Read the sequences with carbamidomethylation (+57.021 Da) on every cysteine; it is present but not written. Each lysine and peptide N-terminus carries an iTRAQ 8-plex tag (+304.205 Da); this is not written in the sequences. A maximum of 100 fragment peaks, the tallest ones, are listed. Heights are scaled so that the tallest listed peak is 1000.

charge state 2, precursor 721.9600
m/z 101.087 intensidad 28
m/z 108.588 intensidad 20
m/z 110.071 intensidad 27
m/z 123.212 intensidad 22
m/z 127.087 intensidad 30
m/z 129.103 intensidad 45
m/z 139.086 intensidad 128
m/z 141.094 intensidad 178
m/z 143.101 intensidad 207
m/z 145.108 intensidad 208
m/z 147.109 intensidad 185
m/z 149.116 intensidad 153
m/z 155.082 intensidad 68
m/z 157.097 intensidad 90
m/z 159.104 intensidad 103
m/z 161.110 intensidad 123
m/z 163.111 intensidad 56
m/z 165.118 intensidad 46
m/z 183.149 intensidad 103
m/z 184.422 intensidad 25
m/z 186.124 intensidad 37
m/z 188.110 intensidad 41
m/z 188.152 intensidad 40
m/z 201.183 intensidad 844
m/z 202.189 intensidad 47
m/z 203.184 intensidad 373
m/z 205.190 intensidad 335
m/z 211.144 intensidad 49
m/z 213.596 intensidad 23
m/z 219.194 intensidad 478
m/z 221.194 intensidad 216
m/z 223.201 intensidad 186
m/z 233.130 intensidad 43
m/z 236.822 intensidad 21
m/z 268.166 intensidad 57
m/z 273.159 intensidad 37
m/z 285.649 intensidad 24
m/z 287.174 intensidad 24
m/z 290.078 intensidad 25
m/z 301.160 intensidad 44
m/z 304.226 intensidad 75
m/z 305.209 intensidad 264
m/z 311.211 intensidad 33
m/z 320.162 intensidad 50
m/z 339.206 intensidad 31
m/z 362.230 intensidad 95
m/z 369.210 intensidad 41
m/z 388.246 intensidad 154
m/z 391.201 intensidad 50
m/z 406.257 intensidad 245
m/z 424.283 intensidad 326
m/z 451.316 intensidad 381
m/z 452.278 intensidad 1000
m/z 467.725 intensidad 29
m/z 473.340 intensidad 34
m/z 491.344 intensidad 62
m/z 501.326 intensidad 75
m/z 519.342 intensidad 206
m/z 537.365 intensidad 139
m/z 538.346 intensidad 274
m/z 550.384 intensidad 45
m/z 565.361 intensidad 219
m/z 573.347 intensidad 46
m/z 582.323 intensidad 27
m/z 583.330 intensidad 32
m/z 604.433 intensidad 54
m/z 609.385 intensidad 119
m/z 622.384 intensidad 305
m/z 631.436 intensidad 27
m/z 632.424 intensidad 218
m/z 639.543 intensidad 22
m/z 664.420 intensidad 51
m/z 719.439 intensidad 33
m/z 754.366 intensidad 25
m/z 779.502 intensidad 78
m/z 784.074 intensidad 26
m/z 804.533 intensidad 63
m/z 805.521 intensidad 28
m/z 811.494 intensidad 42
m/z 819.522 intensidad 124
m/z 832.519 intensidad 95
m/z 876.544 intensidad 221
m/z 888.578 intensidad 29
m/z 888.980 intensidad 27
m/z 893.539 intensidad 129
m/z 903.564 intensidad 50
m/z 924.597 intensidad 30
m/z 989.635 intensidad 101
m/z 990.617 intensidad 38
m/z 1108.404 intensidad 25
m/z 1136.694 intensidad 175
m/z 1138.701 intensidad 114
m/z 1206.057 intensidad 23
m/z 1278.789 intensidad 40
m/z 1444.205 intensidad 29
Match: TLLFNVK (0.90)
Molecular formula: C54[13C]14H115N15[15N]2O16
Error: -4.4 ppm
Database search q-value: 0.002
Protein match: peptidylprolyl isomerase (PTTT1_LOCUS14884, A0A8J9S3Z4)
Position in protein: 138-144
Observed mass: 1441.905 Da
Order taken from the database: none
Annotated peaks: y1 at 451.32, tag ion at 305.21, b1 at 406.26, b3 at 632.42, b2 at 519.34, b5 at 893.54, b4 at 779.50, b2-H2O at 501.33, a2 at 491.34, a3 at 604.43, y3 at 664.42, y2 at 550.38, y4 at 811.49

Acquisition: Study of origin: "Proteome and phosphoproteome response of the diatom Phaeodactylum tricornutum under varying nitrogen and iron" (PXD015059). Taxonomy: Phaeodactylum tricornutum. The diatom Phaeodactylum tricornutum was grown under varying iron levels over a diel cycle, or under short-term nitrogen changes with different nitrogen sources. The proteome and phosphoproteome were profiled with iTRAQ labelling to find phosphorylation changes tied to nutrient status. Sample details: material: cells. Digested with trypsin. These spectra were measured on LTQ Orbitrap Velos.